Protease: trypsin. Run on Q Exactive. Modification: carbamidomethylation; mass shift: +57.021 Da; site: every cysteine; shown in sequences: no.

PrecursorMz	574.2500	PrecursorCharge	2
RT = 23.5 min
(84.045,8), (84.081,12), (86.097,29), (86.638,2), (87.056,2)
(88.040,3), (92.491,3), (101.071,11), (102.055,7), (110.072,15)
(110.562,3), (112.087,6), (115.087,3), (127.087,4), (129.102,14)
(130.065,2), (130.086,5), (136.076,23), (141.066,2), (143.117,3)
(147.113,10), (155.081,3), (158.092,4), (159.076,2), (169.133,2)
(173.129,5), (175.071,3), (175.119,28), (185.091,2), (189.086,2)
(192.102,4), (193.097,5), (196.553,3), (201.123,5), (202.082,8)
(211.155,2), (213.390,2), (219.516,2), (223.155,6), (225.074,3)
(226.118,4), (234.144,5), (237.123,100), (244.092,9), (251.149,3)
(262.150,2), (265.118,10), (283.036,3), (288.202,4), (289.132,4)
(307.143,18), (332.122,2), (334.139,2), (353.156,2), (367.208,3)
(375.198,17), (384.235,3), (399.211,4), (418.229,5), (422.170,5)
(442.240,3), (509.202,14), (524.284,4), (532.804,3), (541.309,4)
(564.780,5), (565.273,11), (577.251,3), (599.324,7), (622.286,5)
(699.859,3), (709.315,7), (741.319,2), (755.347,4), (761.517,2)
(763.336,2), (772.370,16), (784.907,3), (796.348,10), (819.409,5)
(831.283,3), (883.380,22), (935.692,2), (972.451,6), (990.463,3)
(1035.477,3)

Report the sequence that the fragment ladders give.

Neutral precursor mass: 1146.485 Da, from m/z 574.2500 at charge 2+.

y series, C-terminal end first, starting from the mass of water plus a proton (19.018):
y1 147.113: +128.095 = K
y2 307.143: +160.030 = C(+57.02)
y3 422.170: +115.027 = D
y4 509.202: +87.032 = S
y5 622.286: +113.084 = L/I
y6 709.315: +87.029 = S
y7 796.348: +87.033 = S
y8 883.380: +87.032 = S
Beyond the last y ion, up to the whole peptide (MH+): 264.11 = a gap that fits T + Y (order open)

What the steps support is {264.11}SSSLSDCK; they leave the rest open. L = Leu or Ile.

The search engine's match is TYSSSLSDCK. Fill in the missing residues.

264.11: TY, 264.111 by calculation
Total: 1146.486 Da calculated, 1146.485 Da from the precursor.

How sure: very strong
Fragment assignments: a(2) (237.123), imm L/I (86.097), imm Y (136.076), y(8) (883.380), y(2) (307.143), y(4) (509.202), y(1)-H2O (129.102), imm K-NH3 (84.081), y(1) (147.113), y(7) (796.348), b(2) (265.118), y(6) (709.315), y(1)-NH3 (130.086), int(SL-CO) (173.129), int(SL) (201.123), y(5) (622.286), y(3) (422.170), y(2)-H2O (289.132), int(SS) (175.071), imm D (88.040), b(3)-H2O (334.139)